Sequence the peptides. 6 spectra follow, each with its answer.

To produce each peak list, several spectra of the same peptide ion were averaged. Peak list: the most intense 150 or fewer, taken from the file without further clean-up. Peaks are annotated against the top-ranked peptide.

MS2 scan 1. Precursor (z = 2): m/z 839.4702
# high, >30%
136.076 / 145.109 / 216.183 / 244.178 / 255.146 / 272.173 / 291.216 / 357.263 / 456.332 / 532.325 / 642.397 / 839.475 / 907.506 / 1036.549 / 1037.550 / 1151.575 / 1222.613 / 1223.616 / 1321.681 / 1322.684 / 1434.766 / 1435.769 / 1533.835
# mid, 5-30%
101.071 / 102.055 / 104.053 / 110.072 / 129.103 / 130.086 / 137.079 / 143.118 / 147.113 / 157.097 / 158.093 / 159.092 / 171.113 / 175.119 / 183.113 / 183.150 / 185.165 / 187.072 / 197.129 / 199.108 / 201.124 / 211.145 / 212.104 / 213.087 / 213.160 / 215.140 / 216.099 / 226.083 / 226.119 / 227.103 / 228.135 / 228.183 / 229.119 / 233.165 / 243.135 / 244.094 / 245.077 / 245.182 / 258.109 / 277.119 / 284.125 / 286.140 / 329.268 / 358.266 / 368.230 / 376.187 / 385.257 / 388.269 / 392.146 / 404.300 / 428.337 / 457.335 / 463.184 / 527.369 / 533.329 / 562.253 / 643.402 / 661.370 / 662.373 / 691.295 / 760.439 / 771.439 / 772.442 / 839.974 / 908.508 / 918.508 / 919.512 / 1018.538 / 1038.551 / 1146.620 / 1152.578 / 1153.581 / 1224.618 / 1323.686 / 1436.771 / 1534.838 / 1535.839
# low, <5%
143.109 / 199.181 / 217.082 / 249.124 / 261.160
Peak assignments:
ion	m/z
imm E	102.055
int. VA-CO	143.118
cleaved tag	145.109
y1-NH3+	158.093
int. VA	171.113
y1+	175.119
int. LP-CO	183.150
int. LV-CO	185.165
int. AD	187.072
int. VE-CO	201.124
int. LP	211.145
int. LV	213.160
a1+	216.183
int. DE-CO	217.082
int. VE	229.119
int. FL-CO	233.165
b1+	244.178
int. DE	245.077
b1+ isotope	245.182
int. EF-CO	249.124
y2-NH3+	255.146
int. FL	261.160
y2+	272.173
int. EF	277.119
int. VAD	286.140
a2+	329.268
b2+	357.263
b2+ isotope	358.266
y3-NH3+	368.230
int. EFV	376.187
y3+	385.257
int. DEF	392.146
a3+	428.337
b3+	456.332
b3+ isotope	457.335
int. ADEF	463.184
b4+	527.369
y4+	532.325
y4+ isotope	533.329
b5+	642.397
b5+ isotope	643.402
y5+	661.370
y5+ isotope	662.373
y6+	760.439
b6+	771.439
b6+ isotope	772.442
prec++	839.475
prec++ isotope	839.974
y7+	907.506
y7+ isotope	908.508
b7+	918.508
b7+ isotope	919.512
y8-H2O+	1018.538
y8+	1036.549
y8+ isotope	1037.550
y8+ 2nd isotope	1038.551
b9+	1146.620
y9+	1151.575
y9+ isotope	1152.578
y9+ 2nd isotope	1153.581
y10+	1222.613
y10+ isotope	1223.616
y10+ 2nd isotope	1224.618
y11+	1321.681
y11+ isotope	1322.684
y11+ 2nd isotope	1323.686
y12+	1434.766
y12+ isotope	1435.769
y12+ 2nd isotope	1436.771
First choice: [iTRAQ4plex]-VLVADEFVEFLPR
How sure: confident, 99%
Other candidates: nothing close

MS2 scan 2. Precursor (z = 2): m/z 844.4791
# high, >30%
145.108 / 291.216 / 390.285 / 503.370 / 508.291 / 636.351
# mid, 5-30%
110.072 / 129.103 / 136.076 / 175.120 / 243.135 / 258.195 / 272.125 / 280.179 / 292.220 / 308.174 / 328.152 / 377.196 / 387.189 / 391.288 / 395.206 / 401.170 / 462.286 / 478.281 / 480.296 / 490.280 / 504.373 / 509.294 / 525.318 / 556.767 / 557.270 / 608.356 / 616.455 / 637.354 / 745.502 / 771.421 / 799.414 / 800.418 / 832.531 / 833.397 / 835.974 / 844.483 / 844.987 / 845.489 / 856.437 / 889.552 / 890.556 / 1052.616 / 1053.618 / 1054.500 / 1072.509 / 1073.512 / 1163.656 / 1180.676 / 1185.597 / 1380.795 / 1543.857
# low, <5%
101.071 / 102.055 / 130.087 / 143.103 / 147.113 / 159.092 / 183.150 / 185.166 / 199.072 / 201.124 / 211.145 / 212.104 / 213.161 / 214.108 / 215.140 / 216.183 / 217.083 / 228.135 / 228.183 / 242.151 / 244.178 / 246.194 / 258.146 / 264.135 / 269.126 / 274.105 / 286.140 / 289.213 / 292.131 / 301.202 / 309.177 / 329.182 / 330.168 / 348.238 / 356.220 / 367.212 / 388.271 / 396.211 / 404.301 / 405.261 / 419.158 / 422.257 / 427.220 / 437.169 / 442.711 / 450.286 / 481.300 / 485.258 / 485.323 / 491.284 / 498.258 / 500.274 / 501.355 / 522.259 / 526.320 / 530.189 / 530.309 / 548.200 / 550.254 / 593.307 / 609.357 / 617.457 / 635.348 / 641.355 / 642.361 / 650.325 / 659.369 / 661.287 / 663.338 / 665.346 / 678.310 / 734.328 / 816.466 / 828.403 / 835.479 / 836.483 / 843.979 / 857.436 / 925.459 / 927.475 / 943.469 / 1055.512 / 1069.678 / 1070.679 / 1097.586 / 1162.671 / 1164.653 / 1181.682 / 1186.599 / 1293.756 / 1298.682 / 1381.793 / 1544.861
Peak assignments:
ion	m/z
imm Q	101.071
imm E	102.055
imm Y	136.076
cleaved tag	145.108
int. LV-CO	185.166
int. SE-H2O	199.072
int. SL	201.124
int. LV	213.161
int. EI-CO	215.140
int. SE	217.083
int. LQ	242.151
int. EI	243.135
int. QY-CO	264.135
int. GSE	274.105
a1+	280.179
y1+	291.216
int. QY	292.131
y1+ isotope	292.220
b1+	308.174
b1+ isotope	309.177
int. SLQ	329.182
int. SEI	330.168
int. EIL	356.220
a2+	367.212
b2-H2O+	377.196
int. GSEI	387.189
y2+	390.285
y2+ isotope	391.288
b2+	395.206
b2+ isotope	396.211
int. YGSE	437.169
a3+	480.296
a3+ isotope	481.300
b3-H2O+	490.280
b3-H2O+ isotope	491.284
y3+	503.370
y3+ isotope	504.373
b3+	508.291
b3+ isotope	509.294
a4+	608.356
a4+ isotope	609.357
y4+	616.455
y4+ isotope	617.457
b4+	636.351
b4+ isotope	637.354
y5+	745.502
a5+	771.421
b5+	799.414
b5+ isotope	800.418
y6+	832.531
prec-H2O++	835.479
prec-NH3++	835.974
prec-NH3++ isotope	836.483
prec++	844.483
prec++ isotope	844.987
prec++ 2nd isotope	845.489
b6+	856.437
b6+ isotope	857.436
y7+	889.552
y7+ isotope	890.556
b7-H2O+	925.459
b7+	943.469
y8+	1052.616
y8+ isotope	1053.618
b8-H2O+	1054.500
b8-H2O+ isotope	1055.512
b8+	1072.509
b8+ isotope	1073.512
y9-H2O+	1162.671
y9-NH3+	1163.656
y9-NH3+ isotope	1164.653
y9+	1180.676
y9+ isotope	1181.682
b9+	1185.597
b9+ isotope	1186.599
y10+	1293.756
b10+	1298.682
y11+	1380.795
y11+ isotope	1381.793
First choice: [iTRAQ4plex]-YSLQYGSEILVK[iTRAQ4plex]
How sure: confident, 99%
Other candidates: nothing close

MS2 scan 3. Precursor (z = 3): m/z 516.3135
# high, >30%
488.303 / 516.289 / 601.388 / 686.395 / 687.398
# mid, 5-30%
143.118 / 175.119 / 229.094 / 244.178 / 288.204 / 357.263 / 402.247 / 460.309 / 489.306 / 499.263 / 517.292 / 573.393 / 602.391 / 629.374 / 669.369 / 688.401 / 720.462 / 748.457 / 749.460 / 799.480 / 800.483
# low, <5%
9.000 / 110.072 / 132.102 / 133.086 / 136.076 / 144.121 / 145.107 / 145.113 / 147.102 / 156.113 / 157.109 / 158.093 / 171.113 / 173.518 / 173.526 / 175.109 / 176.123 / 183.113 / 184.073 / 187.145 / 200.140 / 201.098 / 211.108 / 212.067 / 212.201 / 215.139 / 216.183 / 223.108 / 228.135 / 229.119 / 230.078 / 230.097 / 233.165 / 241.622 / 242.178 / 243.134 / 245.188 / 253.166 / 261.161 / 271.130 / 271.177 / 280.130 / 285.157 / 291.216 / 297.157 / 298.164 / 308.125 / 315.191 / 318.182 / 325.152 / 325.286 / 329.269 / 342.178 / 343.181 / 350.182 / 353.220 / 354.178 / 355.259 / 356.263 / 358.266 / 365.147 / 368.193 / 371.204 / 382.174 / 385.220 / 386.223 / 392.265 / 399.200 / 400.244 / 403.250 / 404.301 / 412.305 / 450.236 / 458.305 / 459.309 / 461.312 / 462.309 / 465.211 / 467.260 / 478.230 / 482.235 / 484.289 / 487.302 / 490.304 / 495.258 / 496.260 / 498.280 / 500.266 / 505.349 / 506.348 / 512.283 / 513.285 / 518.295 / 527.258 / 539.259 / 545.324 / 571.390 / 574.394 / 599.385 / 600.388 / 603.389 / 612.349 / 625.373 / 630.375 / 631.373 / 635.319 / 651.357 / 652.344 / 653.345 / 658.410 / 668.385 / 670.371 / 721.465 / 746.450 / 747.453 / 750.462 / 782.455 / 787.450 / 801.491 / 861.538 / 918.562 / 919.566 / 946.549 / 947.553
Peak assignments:
ion	m/z
int. LG-CO	143.118
int. LG-CO isotope	144.121
cleaved tag	145.107
y1-H2O+	157.109
y1-NH3+	158.093
int. LG	171.113
y1+	175.119
y1+ isotope	176.123
int. LN-CO	200.140
int. NN-CO	201.098
a1+	216.183
int. LN	228.135
int. NN	229.094
int. NN isotope	230.097
int. LF-CO	233.165
b1+	244.178
int. LF	261.161
y2-NH3+	271.177
int. GLN	285.157
y2+	288.204
y5++	315.191
int. FLG	318.182
a2+	329.269
int. LNN	342.178
int. LNN isotope	343.181
b2+	357.263
b2+ isotope	358.266
y3-NH3+	385.220
y3-NH3+ isotope	386.223
int. GLNN	399.200
y7++	400.244
y3+	402.247
y3+ isotope	403.250
a3+	460.309
a3+ isotope	461.312
a3+ 2nd isotope	462.309
b3+	488.303
b3+ isotope	489.306
b3+ 2nd isotope	490.304
y4-H2O+	498.280
y4-NH3+	499.263
y4-NH3+ isotope	500.266
a4+	573.393
a4+ isotope	574.394
b4+	601.388
b4+ isotope	602.391
b4+ 2nd isotope	603.389
y5-NH3+	612.349
y5+	629.374
y5+ isotope	630.375
y5+ 2nd isotope	631.373
y6-NH3+	669.369
y6-NH3+ isotope	670.371
y6+	686.395
y6+ isotope	687.398
y6+ 2nd isotope	688.401
a5+	720.462
a5+ isotope	721.465
b5+	748.457
b5+ isotope	749.460
b5+ 2nd isotope	750.462
y7-NH3+	782.455
y7+	799.480
y7+ isotope	800.483
y7+ 2nd isotope	801.491
b6+	861.538
b7+	918.562
b7+ isotope	919.566
y8+	946.549
y8+ isotope	947.553
First choice: [iTRAQ4plex]-VLMLFLGLNNIR
How sure: confident, 99%
Other candidates: nothing close

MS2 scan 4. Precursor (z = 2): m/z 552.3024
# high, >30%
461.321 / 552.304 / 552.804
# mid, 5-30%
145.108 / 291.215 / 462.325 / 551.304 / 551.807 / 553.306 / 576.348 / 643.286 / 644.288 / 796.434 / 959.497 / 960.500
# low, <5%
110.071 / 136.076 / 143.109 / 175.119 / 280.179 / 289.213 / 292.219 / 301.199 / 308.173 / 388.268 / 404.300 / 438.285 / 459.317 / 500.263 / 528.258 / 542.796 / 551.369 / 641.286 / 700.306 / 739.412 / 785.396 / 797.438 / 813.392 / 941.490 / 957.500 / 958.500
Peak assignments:
ion	m/z
imm Y	136.076
cleaved tag	145.108
a1+	280.179
y1+	291.215
y1+ isotope	292.219
b1+	308.173
y2+	404.300
y3+	461.321
y3+ isotope	462.325
a3+	500.263
b3+	528.258
prec++	552.304
prec++ isotope	552.804
prec++ 2nd isotope	553.306
y4+	576.348
b4+	643.286
b4+ isotope	644.288
b5+	700.306
y5+	739.412
a6+	785.396
y6+	796.434
y6+ isotope	797.438
b6+	813.392
First choice: [iTRAQ4plex]-YGYDGIK[iTRAQ4plex]
How sure: confident, 99%
Other candidates: nothing close

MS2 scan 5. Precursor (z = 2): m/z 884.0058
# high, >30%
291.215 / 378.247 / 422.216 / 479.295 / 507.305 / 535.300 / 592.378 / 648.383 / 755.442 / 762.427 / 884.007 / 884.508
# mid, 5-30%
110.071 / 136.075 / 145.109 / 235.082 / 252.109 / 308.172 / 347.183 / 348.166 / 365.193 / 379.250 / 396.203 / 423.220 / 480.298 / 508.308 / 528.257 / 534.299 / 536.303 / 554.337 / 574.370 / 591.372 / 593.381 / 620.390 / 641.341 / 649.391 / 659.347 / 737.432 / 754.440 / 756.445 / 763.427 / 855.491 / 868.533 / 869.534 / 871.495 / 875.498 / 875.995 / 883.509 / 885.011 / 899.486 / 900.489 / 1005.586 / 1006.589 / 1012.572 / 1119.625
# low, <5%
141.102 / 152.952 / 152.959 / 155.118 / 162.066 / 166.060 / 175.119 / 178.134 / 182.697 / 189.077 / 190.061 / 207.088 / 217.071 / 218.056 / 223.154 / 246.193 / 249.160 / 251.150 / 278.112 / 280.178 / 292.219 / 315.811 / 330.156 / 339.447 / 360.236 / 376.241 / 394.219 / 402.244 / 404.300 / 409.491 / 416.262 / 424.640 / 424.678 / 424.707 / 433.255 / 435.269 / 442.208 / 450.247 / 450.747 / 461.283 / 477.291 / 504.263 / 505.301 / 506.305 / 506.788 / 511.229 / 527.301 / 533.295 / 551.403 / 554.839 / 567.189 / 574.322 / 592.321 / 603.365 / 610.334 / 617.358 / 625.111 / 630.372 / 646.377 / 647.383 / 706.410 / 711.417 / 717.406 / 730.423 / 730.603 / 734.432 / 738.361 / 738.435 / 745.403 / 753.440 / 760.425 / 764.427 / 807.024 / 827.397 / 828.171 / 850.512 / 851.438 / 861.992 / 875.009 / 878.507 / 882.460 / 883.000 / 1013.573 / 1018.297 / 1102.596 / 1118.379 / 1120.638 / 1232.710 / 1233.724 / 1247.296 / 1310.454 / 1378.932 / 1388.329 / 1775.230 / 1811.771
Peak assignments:
ion	m/z
imm H	110.071
imm Y	136.075
cleaved tag	145.109
int. HI-CO	223.154
int. HI	251.150
int. NH	252.109
a1+	280.178
y1+	291.215
y1+ isotope	292.219
b1+	308.172
y2-H2O+	360.236
int. INH	365.193
y2+	378.247
y2+ isotope	379.250
a2+	394.219
b2+	422.216
b2+ isotope	423.220
b6++	450.247
y3-H2O+	461.283
y3+	479.295
y3+ isotope	480.298
b7++	506.788
a3+	507.305
a3+ isotope	508.308
int. HIYL	527.301
int. NHIY	528.257
b3+	535.300
b3+ isotope	536.303
y4-H2O+	574.370
y4+	592.378
y4+ isotope	593.381
a4+	620.390
b4-H2O+	630.372
b4+	648.383
b4+ isotope	649.391
y11++	730.423
a5+	734.432
y5-H2O+	737.432
y5-H2O+ isotope	738.435
b5-NH3+	745.403
y5+	755.442
y5+ isotope	756.445
b5+	762.427
b5+ isotope	763.427
b5+ 2nd isotope	764.427
y6-H2O+	850.512
y6+	868.533
y6+ isotope	869.534
a6+	871.495
prec-NH3++	875.498
prec-NH3++ isotope	875.995
prec++	884.007
prec++ isotope	884.508
prec++ 2nd isotope	885.011
b6+	899.486
b6+ isotope	900.489
y7+	1005.586
y7+ isotope	1006.589
b7+	1012.572
b7+ isotope	1013.573
y8-NH3+	1102.596
y8+	1119.625
y8+ isotope	1120.638
y9+	1232.710
y9+ isotope	1233.724
First choice: [iTRAQ4plex]-YNIINHIYLTSK[iTRAQ4plex]
How sure: confident, 99%
Other candidates: nothing close

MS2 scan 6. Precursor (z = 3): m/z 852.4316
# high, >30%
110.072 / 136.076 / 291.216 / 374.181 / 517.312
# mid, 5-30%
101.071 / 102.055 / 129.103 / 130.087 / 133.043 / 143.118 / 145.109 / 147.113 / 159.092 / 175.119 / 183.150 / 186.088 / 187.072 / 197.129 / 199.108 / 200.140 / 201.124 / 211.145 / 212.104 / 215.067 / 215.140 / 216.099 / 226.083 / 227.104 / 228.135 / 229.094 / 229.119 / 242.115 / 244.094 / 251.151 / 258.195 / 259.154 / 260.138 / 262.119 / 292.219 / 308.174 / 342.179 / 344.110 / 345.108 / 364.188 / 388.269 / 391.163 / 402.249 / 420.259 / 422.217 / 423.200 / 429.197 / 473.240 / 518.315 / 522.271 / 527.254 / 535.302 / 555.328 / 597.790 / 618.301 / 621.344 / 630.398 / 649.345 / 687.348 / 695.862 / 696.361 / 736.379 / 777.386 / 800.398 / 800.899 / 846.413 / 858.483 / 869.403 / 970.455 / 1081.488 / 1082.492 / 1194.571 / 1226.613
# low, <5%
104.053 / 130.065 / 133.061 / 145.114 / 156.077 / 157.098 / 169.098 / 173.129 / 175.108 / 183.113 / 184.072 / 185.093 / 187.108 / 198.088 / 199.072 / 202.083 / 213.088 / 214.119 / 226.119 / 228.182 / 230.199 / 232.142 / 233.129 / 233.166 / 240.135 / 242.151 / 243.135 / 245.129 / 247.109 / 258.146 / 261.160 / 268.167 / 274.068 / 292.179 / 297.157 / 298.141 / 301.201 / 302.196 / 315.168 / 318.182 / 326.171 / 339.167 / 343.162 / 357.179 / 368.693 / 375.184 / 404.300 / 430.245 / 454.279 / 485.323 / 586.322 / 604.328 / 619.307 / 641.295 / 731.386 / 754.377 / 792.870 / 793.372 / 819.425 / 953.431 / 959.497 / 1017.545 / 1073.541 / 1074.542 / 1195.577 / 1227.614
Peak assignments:
ion	m/z
imm Q	101.071
imm E	102.055
imm C(cam)	133.043
imm Y	136.076
cleaved tag	145.109
y1+	291.216
y1+ isotope	292.219
int. LNS-H2O	297.157
b1+	308.174
int. LNS	315.168
int. NEI-H2O	339.167
int. NLN	342.179
int. NEI	357.179
int. FNE	391.163
y2-H2O+	402.249
y2+	420.259
b2+	422.217
y3+	517.312
y3+ isotope	518.315
b3+	535.302
a4+	621.344
y4+	630.398
b4+	649.345
b5+	736.379
y6+	858.483
b7+	953.431
b8+	1081.488
b8+ isotope	1082.492
b9+	1194.571
b9+ isotope	1195.577
First choice: [iTRAQ4plex]-YNLNSC[Carbamidomethyl]GQLFNEINNIPEK[iTRAQ4plex]
How sure: confident, 99%
Other candidates: nothing close

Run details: Sampled organism(s): Plasmodium falciparum. The technique used to fragment the peptides was HCD.